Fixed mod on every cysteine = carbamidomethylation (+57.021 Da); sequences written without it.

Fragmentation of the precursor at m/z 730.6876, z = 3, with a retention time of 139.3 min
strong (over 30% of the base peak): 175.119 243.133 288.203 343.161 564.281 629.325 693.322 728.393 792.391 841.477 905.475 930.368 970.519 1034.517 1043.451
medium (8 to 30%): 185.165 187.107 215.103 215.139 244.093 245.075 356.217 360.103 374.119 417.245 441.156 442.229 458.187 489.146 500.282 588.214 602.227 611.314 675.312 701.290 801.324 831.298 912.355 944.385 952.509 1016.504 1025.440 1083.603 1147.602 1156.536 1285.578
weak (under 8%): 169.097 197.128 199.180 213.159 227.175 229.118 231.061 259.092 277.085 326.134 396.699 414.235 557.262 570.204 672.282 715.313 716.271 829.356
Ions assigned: 175.12 (y1), 185.17 (LV-CO internal), 187.11 (a2), 199.18 (LL-CO internal), 213.16 (LV internal), 215.10 (b2), 215.14 (EL-CO internal), 227.18 (LL internal), 229.12 (VE internal), 231.06 (DD internal), 243.13 (EL internal), 244.09 (DQ internal), 245.08 (DE internal), 259.09 (EE internal), 277.09 (EM[Oxidation] internal), 288.20 (y2), 326.13 (b3-NH3), 343.16 (b3), 356.22 (ELL internal), 360.10 (DDE internal), 374.12 (DEE internal), 396.70 (y6++), 414.24 (a4), 417.25 (y3), 442.23 (b4), 458.19 (DQVD internal), 489.15 (DDEE internal), 500.28 (y4-CH4SO), 557.26 (b5), 564.28 (y4), 629.33 (y5-CH4SO), 672.28 (b6), 675.31 (y5-H2O), 693.32 (y5), 728.39 (y6-CH4SO), 792.39 (y6), 801.32 (b7), 841.48 (y7-CH4SO), 905.48 (y7), 912.36 (b8-H2O), 930.37 (b8), 970.52 (y8-CH4SO), 1016.50 (y8-H2O), 1025.44 (b9-H2O), 1034.52 (y8), 1043.45 (b9), 1083.60 (y9-CH4SO), 1147.60 (y9), 1156.54 (b10), 1285.58 (b11)
Putative IDs:
1. VDQVDDEELLELVEM[Oxidation]EIR (prob. 0.99)
PTMs: oxidation on M15
Chemical formula: C92H152N22O37S
Monoisotopic mass: 2189.0409 Da
Backbone bonds with an ion: 16 of 17
Protein match: Elongation factor Tu (tuf1, Q5LMR5)
Precursor neutral mass: 2189.041 Da

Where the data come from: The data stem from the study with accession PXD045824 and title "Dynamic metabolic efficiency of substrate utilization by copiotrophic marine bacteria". The study's record names Alteromonas macleodii and Ruegeria pomeroyi DSS-3. Conditions of this sample: strain: DSS-3; material: cells; medium: acetate. Proteolytic enzyme: trypsin. Source instrument: Orbitrap Fusion.